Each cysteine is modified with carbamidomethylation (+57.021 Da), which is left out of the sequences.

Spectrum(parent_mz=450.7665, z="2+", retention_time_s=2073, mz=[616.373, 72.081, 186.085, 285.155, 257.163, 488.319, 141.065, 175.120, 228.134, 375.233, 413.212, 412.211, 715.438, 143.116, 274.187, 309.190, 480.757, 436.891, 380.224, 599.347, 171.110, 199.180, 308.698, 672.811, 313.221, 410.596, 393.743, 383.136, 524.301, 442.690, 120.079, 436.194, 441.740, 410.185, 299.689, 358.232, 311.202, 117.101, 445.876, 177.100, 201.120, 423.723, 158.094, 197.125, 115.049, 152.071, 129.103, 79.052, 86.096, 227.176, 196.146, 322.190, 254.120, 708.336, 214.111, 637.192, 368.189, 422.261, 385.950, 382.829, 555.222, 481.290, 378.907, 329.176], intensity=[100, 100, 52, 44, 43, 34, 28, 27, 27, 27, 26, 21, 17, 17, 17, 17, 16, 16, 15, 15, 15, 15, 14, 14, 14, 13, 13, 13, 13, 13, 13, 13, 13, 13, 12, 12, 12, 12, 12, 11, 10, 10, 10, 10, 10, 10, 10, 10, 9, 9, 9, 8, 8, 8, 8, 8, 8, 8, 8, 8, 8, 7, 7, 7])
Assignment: GGAVQITVR, probability 0.99
Modifications: none
Chemical formula: C38H69N13O12
Calculated mass: 899.5189 Da
Bond coverage: 8 of 8
Protein: PGF-CTERM sorting domain-containing protein (HFX_1103, I3R3K9)
Taxon: Haloferax mediterranei
Annotated peaks: y5 at 616.373; imm V at 72.081; b3 at 186.085; b4 at 285.155; y2-NH3 at 257.163; y4 at 488.319; y1 at 175.120; int VQ at 228.134; y3 at 375.233; b5 at 413.212; y6 at 715.438; y2 at 274.187; y5-NH3 at 599.347; y5²⁺ at 308.698; y7²⁺ at 393.743; y5-H2O²⁺ at 299.689; y6²⁺ at 358.232; a3 at 158.094; b2 at 115.049; imm L/I at 86.096; y8²⁺ at 422.261

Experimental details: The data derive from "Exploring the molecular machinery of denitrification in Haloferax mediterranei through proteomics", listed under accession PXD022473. The sample was taken from Haloferax mediterranei ATCC 33500. Protease for the digest: trypsin. Fragmentation = CID.